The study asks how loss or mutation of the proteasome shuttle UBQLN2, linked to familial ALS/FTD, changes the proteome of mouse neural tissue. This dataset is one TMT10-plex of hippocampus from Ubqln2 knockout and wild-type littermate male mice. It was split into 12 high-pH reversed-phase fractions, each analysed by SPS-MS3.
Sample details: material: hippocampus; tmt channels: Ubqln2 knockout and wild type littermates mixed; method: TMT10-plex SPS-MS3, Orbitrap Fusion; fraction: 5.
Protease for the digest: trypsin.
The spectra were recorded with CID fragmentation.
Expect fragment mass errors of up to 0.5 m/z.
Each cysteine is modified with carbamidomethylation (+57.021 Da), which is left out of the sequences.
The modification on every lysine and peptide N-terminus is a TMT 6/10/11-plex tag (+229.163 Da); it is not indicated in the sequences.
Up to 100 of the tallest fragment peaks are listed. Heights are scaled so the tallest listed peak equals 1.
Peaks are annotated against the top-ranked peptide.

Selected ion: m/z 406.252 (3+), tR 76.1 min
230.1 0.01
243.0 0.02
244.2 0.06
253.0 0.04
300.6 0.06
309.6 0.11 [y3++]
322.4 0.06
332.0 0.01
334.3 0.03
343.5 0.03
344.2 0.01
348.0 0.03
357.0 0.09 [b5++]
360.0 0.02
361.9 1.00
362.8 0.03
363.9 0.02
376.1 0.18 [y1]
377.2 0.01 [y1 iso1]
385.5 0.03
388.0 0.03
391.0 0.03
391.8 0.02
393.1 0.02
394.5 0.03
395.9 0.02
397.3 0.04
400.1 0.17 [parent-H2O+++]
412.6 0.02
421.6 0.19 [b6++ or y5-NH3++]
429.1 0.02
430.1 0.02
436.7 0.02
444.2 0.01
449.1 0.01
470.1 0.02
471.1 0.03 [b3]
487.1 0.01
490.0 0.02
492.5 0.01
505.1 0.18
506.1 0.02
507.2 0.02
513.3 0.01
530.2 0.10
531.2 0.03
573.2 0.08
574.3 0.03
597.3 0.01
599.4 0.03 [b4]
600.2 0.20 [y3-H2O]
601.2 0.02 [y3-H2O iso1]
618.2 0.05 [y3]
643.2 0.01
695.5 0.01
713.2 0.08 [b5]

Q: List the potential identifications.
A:
  GALQNQK (highly likely, 95%)

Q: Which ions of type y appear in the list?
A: y1 and y3.

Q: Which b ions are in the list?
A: b3, b4 and b5.

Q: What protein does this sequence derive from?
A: Glutamate receptor ionotropic, NMDA 1 (GRIN1, Q05586, Homo sapiens), residues 907 to 913 (shared; other genes: 1).

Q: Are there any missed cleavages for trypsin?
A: No missed sites.